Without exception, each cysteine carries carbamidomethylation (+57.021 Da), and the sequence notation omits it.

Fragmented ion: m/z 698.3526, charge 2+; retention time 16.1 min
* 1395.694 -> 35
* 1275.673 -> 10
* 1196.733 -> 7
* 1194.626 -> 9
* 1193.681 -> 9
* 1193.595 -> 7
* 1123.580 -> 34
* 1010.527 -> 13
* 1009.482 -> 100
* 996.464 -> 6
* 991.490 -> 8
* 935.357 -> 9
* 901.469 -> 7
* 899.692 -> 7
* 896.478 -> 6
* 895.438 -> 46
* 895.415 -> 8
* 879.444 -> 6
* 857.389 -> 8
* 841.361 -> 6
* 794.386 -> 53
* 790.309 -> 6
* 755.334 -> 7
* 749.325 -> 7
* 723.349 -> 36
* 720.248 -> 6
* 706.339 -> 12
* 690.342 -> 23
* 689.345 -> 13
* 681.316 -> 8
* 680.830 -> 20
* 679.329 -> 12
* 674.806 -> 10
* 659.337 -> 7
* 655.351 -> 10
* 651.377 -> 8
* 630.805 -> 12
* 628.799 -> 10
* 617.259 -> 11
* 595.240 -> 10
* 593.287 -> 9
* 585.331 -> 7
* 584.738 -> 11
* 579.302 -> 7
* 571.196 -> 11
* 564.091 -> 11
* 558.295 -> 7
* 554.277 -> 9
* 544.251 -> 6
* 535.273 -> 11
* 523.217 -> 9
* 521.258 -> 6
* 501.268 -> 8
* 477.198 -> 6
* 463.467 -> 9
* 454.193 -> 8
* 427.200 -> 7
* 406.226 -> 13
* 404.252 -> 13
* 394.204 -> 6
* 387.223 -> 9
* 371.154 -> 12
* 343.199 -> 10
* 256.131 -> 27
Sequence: TTAINTATTDTGTK
Probability: 99%
Modified residues: none
Chemical formula: C56H98N16O25
Monoisotopic mass: 1394.6889 Da
Precursor mass error: +1.2 ppm
Intensity explained: 44%
Bond coverage: 7 of 13
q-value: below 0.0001
Order taken from the database: A3-I4, T11-K14
Matched peaks: y4+ = 406.226 | y5+ +D = 521.258 | y7+ +TT = 723.349 | y8+ +A = 794.386 | y9+ +T = 895.438 | y10+ +N = 1009.482 | y12+ +AI = 1193.595 | b4+ = 387.223 | b5+ +N = 501.268 | y7-NH3+ = 706.339 | b3-H2O+ = 256.131 | b7-H2O+ = 655.351 | prec-H2O++ = 689.345 | prec+ = 1395.694

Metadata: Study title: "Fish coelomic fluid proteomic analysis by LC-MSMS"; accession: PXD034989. Digestion enzyme: trypsin. MS instrument: timsTOF Pro.